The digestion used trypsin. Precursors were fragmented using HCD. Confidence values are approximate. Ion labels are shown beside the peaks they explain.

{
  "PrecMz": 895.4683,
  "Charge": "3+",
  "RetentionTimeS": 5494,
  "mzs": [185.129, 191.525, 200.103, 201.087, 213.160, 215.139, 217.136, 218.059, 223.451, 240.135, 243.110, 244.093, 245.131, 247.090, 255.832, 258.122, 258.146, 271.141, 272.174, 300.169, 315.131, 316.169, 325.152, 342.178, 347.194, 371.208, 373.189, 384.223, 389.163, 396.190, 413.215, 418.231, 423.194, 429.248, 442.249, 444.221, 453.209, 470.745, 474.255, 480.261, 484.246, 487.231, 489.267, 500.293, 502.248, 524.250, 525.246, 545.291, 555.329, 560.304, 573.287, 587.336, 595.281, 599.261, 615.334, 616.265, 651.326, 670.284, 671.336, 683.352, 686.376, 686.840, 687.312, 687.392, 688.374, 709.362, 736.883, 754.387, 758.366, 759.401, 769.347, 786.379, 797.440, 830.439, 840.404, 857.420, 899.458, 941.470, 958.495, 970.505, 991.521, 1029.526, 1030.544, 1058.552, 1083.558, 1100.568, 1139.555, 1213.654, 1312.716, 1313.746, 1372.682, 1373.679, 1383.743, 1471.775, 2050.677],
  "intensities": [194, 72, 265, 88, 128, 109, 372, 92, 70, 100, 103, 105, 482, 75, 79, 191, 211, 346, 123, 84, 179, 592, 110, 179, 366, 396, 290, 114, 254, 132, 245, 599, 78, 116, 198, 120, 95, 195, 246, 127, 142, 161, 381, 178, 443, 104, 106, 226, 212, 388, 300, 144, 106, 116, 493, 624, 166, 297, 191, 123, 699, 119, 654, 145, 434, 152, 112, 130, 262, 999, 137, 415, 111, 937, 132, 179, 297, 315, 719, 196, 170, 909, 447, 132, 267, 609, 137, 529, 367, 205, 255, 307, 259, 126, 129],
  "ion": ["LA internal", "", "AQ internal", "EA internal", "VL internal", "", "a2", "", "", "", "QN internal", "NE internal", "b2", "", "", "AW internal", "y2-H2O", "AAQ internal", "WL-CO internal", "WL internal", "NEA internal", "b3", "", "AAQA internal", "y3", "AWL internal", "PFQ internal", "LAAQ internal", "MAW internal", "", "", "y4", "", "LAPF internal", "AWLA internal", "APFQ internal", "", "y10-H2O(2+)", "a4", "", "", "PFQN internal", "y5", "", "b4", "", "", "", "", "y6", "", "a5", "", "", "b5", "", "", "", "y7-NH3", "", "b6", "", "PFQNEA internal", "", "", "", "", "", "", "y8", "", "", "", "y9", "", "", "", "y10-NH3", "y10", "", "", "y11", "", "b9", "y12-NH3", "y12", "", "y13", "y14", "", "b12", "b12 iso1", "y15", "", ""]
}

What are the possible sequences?
LMAWLAPFQNEAVLAAQAAQAAAAEK
Estimated confidence: 99%

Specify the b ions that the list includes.
b2, b3, b4, b5, b6, b9 and b12.

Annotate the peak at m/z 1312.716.
Peak at m/z 1312.716, assigned y14: the last 14 residues (VLAAQAAQAAAAEK), charge 1+.